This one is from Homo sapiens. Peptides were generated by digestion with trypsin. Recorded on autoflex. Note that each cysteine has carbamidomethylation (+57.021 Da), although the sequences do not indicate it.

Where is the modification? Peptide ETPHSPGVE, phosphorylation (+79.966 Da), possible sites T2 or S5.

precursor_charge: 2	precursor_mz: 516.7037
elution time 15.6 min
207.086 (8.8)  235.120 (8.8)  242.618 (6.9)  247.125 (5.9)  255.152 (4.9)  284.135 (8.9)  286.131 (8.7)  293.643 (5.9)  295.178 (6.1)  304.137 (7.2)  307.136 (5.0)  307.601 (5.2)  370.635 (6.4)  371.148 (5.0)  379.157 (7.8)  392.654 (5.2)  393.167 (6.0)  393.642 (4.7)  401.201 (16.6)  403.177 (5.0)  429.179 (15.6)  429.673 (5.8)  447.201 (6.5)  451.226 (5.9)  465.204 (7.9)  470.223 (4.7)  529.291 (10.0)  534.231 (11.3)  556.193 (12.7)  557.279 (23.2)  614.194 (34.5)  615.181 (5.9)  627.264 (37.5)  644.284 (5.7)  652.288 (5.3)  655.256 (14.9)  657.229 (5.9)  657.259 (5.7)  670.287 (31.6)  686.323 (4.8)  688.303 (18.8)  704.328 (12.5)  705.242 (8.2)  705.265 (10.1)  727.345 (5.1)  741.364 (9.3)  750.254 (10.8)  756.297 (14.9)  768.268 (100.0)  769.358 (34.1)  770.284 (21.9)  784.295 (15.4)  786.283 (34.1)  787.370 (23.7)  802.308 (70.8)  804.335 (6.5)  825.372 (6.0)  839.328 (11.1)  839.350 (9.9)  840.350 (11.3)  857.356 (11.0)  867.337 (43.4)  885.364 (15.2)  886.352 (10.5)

Localization to S5 is in line with b4 at 465.204, y6 at 705.265 and y7 at 802.308; localization to T2 is not. Site = S5; peptide = ETPHS[+79.9663]PGVE.

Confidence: 99%
Assignments: 235.120: internal PH, 247.125: y2, 307.601: b5-H2O^2, 392.654: y7-H2O^2, 393.642: b7^2, 401.201: y4, 447.201: b4-H2O, 465.204: b4, 470.223: y5-H3PO4, 534.231: b5-H3PO4, 614.194: b5-H2O, 655.256: internal PHS[+79.9663]PGV, 688.303: b7-H3PO4, 704.328: y7-H3PO4, 705.265: y6, 768.268: b7-H2O, 784.295: y7-H2O, 786.283: b7, 787.370: b8-H3PO4, 802.308: y7, 857.356: a8, 867.337: b8-H2O, 885.364: b8